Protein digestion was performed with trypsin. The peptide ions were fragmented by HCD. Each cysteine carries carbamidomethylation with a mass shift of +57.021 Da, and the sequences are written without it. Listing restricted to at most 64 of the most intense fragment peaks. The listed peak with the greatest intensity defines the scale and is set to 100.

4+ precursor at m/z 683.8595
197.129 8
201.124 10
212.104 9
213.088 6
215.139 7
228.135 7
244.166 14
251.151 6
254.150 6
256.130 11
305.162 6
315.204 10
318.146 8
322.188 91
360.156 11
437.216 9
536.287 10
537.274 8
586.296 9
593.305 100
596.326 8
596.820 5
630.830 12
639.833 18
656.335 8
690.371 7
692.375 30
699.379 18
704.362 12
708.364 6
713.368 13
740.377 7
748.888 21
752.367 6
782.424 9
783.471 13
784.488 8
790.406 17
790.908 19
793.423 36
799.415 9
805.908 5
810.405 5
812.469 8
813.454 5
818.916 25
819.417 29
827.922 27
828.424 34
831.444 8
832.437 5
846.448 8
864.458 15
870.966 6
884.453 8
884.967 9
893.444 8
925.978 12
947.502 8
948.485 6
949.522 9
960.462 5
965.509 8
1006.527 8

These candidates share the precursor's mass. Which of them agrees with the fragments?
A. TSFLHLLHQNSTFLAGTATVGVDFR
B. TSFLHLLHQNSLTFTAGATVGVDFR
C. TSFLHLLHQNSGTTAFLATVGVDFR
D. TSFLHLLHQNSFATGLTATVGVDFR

It is D, TSFLHLLHQNSFATGLTATVGVDFR. Count the b and y ions that match: 16 for A, 15 for B, 14 for C and 18 for D.

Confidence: near certain, 99%
Labelled peaks:
| m/z | ion |
|---|---|
| 197.129 | internal LT-H2O |
| 201.124 | internal TV |
| 215.139 | internal LT |
| 251.151 | internal LH |
| 305.162 | y2-NH3+ |
| 318.146 | b3-H2O+ |
| 322.188 | y2+ |
| 437.216 | y3+ |
| 536.287 | y4+ |
| 586.296 | b5+ |
| 593.305 | y5+ |
| 630.830 | b11-H2O++ |
| 639.833 | b11++ |
| 692.375 | y6+ |
| 699.379 | b6+ |
| 704.362 | b12-H2O++ |
| 713.368 | b12++ |
| 740.377 | b13-NH3++ |
| 748.888 | b13++ |
| 790.406 | b14-H2O++ |
| 790.908 | b14-H2O++ isotope |
| 793.423 | y7+ |
| 799.415 | b14++ |
| 812.469 | b7+ |
| 818.916 | b15-H2O++ |
| 819.417 | b15-NH3++ |
| 827.922 | b15++ |
| 828.424 | y16++ |
| 846.448 | y8-H2O+ |
| 864.458 | y8+ |
| 925.978 | b17-H2O++ |
| 947.502 | y9-H2O+ |
| 948.485 | y9-NH3+ |
| 949.522 | b8+ |
| 965.509 | y9+ |